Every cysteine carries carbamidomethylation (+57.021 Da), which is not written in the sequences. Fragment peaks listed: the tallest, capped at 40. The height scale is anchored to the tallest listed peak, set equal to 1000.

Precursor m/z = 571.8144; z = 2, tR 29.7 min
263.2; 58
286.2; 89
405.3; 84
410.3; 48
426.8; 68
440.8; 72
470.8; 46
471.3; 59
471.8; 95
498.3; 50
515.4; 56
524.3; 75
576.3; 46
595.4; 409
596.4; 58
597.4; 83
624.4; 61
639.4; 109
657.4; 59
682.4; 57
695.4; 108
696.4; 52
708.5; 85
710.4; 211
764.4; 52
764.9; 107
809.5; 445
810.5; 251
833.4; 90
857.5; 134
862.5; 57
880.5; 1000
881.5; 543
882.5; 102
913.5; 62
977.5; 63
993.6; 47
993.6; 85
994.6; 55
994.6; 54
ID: GLDPKIANAIM, probability 0.99
Mods: none | Calculated mass: 1141.6165 Da | Precursor mass error: -2.0 ppm | Precursor neutral mass: 1141.614 Da
Assigned peaks:
263.2 y2
857.5 y8
286.2 b3
624.4 b6
695.4 b7
809.5 b8
405.3 b8²⁺
880.5 b9
440.8 b9²⁺
993.6 b10
862.5 b9-H2O
696.4 b7 iso1
810.5 b8 iso1
881.5 b9 iso1
994.6 b10 iso1

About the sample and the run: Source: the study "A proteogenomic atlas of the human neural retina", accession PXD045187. The sample was obtained from Homo sapiens. The sample: material: neural retina; clinical group: healthy (no visual impairment). Digestion was done with chymotrypsin. Acquired on timsTOF Pro 2. Fragments were measured at unit resolution, so match them within 0.5 m/z.